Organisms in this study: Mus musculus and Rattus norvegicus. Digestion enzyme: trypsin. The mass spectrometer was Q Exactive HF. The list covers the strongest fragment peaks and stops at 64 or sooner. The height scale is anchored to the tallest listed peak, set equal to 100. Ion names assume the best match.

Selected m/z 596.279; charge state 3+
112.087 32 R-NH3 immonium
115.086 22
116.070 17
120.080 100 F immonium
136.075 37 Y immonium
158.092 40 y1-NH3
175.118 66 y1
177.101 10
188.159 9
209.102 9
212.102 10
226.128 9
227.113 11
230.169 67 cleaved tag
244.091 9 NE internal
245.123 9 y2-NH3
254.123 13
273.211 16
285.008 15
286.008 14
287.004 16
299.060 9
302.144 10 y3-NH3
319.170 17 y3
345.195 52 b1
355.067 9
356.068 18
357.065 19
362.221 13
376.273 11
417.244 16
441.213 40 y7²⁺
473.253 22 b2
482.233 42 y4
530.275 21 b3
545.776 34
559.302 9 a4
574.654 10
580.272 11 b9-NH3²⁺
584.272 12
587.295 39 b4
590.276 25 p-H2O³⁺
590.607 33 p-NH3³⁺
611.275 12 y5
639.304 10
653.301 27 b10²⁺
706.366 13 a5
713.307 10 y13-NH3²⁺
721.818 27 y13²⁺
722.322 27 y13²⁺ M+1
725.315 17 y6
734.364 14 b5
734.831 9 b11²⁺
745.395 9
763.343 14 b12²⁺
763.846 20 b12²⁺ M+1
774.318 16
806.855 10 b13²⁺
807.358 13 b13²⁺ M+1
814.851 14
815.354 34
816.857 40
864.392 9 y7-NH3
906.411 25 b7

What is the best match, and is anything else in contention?
(tmt)-DQGGFGDRNEYGSR (very high, 99%)

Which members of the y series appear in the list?
y1, y3, y4, y5, y6, y7 and y13.